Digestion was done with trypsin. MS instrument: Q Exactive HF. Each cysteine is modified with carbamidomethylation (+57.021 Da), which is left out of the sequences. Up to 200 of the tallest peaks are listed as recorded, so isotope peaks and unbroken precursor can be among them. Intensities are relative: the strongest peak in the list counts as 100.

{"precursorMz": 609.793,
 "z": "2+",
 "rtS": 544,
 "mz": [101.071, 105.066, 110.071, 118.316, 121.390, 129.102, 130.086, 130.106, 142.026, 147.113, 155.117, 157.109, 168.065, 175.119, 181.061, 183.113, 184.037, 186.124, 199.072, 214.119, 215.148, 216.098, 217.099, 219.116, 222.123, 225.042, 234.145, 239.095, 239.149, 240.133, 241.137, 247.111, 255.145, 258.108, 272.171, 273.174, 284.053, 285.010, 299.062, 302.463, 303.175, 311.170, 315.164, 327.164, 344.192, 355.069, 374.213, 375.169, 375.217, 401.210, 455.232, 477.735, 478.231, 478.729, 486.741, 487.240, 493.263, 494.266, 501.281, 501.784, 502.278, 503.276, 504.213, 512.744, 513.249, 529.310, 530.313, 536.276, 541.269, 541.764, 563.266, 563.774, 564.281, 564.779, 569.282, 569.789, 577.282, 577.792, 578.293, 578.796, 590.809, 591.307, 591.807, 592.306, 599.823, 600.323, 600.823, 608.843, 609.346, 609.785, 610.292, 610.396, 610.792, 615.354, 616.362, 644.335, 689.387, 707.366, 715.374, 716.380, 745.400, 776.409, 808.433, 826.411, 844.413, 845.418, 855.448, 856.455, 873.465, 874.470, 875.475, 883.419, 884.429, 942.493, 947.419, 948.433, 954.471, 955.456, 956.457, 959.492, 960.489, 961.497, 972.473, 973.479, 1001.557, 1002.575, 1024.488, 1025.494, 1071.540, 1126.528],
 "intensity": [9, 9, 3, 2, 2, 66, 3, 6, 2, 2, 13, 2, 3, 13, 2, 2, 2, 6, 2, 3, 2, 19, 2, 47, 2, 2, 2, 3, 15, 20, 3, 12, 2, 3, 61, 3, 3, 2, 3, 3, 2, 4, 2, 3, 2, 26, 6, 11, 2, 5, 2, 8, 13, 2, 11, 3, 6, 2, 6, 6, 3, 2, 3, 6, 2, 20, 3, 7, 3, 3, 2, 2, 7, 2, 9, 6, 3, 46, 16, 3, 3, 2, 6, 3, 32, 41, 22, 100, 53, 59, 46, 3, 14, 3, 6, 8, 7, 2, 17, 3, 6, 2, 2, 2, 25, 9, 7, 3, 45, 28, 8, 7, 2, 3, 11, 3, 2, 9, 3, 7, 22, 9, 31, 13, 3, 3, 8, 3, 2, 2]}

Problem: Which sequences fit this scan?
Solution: M(ox)VQEADKEPR
How sure: high, 99%

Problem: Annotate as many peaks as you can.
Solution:
101.071: immonium Q
157.109: y1-H2O
175.119: y1
183.113: b2-CH4SO
219.116: a2
247.111: b2
255.145: y2-NH3
272.171: y2
273.174: y2 M+1
311.170: b3-CH4SO
315.164: int(ADK)
375.169: b3
401.210: y3
477.735: y8-H2O 2+
478.231: y8-NH3 2+
478.729: y8-NH3 2+ M+1
486.741: y8 2+
487.240: y8 2+ M+1
504.213: b4
529.310: y4
530.313: y4 M+1
536.276: y9 2+
577.792: p-CH4SO 2+
578.293: p-CH4SO 2+ M+1
578.796: p-CH4SO 2+ M+2
644.335: y5
715.374: y6
716.380: y6 M+1
826.411: y7-H2O
844.413: y7
845.418: y7 M+1
883.419: b8-CH4SO
884.429: b8-CH4SO M+1
947.419: b8
954.471: y8-H2O
955.456: y8-NH3
956.457: y8-NH3 M+1
972.473: y8
973.479: y8 M+1
1071.540: y9
Probable second peptide in the scan: SQKPSPVTGTSK, 2+, precursor 608.83. Ions: y1 147.113, b2 216.098, y2 234.145, b3 344.192, y5 493.263, y7 689.387, y8 776.409, y9 873.465, y10 1001.557